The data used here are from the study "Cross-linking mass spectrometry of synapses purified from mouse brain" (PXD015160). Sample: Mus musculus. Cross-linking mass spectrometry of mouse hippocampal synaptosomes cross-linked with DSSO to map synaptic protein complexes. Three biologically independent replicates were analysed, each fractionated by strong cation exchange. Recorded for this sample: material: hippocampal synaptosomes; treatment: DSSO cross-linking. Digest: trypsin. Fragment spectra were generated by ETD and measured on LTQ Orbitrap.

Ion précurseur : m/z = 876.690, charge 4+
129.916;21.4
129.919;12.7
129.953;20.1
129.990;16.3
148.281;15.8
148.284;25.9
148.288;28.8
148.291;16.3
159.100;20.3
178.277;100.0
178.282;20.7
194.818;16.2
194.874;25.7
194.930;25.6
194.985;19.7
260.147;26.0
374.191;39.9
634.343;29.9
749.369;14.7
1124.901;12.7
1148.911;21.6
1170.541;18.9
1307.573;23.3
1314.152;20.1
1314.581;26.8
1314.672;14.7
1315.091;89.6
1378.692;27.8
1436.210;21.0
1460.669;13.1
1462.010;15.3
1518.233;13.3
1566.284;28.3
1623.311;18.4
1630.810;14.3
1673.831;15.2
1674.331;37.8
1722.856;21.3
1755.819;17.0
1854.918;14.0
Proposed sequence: DIKPEYQYMPRPGLRPAPNSVDVDDFINTR (toss-up, 60%)
Measured neutral mass: 3502.731 Da
Fragment matches: 374.191 = z3, 1674.331 = c29++ isotope, 634.343 = z5, 1566.284 = c27++, 1378.692 = c24++, 260.147 = z2, 1436.210 = c25++, 159.100 = z1, 1623.311 = c28++, 1673.831 = c29++, 749.369 = z6, 1124.901 = z29+++